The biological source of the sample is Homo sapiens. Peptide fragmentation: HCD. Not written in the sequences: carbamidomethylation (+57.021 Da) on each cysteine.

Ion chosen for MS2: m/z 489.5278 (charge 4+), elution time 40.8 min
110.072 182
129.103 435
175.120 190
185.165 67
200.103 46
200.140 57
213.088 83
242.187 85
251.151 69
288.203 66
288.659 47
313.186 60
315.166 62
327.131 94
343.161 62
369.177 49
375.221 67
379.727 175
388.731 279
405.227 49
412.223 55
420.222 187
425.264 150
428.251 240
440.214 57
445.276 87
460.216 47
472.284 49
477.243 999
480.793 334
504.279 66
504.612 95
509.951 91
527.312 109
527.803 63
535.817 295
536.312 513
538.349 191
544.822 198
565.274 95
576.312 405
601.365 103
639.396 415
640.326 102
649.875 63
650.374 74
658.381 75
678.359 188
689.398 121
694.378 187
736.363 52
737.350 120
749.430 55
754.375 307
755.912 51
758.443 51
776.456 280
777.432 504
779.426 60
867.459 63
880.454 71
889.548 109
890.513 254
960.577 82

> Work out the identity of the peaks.
- y1, 175.12
- y2, 288.20
- y3, 425.26
- y4, 538.35
- y5, 639.40
- y6, 776.46
- y6²⁺, 388.73
- y7, 889.55
- y7²⁺, 445.28
- y8, 960.58
- y8²⁺, 480.79
- y9²⁺, 544.82
- y10²⁺, 601.37
- y11²⁺, 658.38
- y13³⁺, 509.95
- b2, 242.19
- b4, 428.25
- b6, 640.33
- b7, 754.38
- b8, 867.46
- y6-H2O, 758.44
- y6-H2O²⁺, 379.73
- y8-NH3²⁺, 472.28
- y9-H2O²⁺, 535.82
- y9-NH3²⁺, 536.31
- y11-NH3²⁺, 649.88
- y13-NH3²⁺, 755.91
- b7-H2O, 736.36
- b7-NH3, 737.35
- b7-NH3²⁺, 369.18
- internal-QA, 200.10
- internal-KA, 200.14
- internal-DP, 213.09
- internal-LH, 251.15
- internal-LQA, 313.19
- internal-KAD, 315.17
- internal-PDN, 327.13
- internal-DNL, 343.16
- internal-KADP, 412.22
- internal-PDNL, 440.21
- imm(H), 110.07
- y11-NH3²⁺ M+1, 650.37

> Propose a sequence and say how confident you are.
LKADPDNLQALHTLHLR
Confidence: 0.99

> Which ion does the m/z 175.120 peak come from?
The signal at m/z 175.120 is annotated y1: the last residue (R), charge 1+.

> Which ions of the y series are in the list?
y1, y2, y3, y4, y5, y6, y7, y8, y9, y10, y11 and y13.

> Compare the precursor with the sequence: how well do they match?
Theoretical m/z 489.5260; mass error +3.7 ppm.

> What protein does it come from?
Calpain-5 (CAPN5, O15484), residues 597 to 613.